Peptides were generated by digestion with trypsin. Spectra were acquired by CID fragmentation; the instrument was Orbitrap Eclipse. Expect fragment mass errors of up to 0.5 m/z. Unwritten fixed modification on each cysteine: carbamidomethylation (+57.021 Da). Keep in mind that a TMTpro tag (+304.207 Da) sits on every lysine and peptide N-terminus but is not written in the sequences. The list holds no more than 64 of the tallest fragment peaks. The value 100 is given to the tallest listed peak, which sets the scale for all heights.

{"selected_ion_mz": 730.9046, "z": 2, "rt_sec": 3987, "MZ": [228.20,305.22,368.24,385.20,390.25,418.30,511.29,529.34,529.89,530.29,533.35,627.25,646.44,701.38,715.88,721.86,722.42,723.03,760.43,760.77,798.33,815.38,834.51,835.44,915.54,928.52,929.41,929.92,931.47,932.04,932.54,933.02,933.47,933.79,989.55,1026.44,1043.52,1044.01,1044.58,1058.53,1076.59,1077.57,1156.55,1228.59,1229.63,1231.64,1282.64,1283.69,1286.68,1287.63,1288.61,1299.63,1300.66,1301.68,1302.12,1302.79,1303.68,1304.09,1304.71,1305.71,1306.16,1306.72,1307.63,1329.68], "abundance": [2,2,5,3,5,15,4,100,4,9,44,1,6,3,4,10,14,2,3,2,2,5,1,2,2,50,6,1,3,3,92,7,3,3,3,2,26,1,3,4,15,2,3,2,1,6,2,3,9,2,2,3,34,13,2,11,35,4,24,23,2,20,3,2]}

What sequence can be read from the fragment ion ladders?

Precursor (2+) at m/z 730.9046: neutral mass 1459.795 Da.

Series: y; read from: C-terminus; start: water plus a proton (19.018):
y? 385.20: +366.18 = an unassigned stretch
y? 529.34: +144.14 = tentatively G + S, order unknown
y? 701.38: +172.04 = tentatively A + T, or D + G, order unknown
y? 815.38: +114.00 = N
y? 928.52: +113.14 = L/I
y? 1043.52: +115.00 = D
MH+ exceeds the last y ion by 417.28, corresponding to L/I with the terminal +304.21

From a start of one proton (1.007), the b ions read from the N-terminal end:
b1 418.30: +417.29 = L/I with the terminal +304.21
b2 533.35: +115.05 = D
b3 646.44: +113.09 = L/I
b4 760.43: +113.99 = N
b6 932.54: +172.11 = tentatively A + T, or D + G, order unknown
b7 989.55: +57.01 = G
b8 1076.59: +87.04 = S
b10 1286.68: +210.09 = tentatively L/I + P, order unknown
Last b -> MH+ - H2O (whole peptide): 156.11 = R

What the steps support is LDLN{172.11}GS{210.09}R; they leave the rest open. L = Leu or Ile.

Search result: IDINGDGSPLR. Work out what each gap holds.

GD accounts for the 172.11 gap (calc. 172.048).
PL accounts for the 210.09 gap (calc. 210.137).
The whole peptide comes to 1459.796 Da, against 1459.795 measured.

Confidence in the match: 0.99
Fragment annotation: 368.24 y3-NH3 | 385.20 y3 | 390.25 a1 | 418.30 b1 | 511.29 y5-H2O | 529.34 y5 | 533.35 b2 | 646.44 b3 | 701.38 y7 | 721.86 precursor-H2O^2+ | 760.43 b4 | 815.38 y8 | 915.54 b6-NH3 | 928.52 y9 | 929.41 y9 M+1 | 932.54 b6 | 989.55 b7 | 1043.52 y10 | 1058.53 b8-H2O | 1076.59 b8 | 1077.57 b8 M+1 | 1156.55 b9-NH3 | 1286.68 b10 | 1287.63 b10 M+1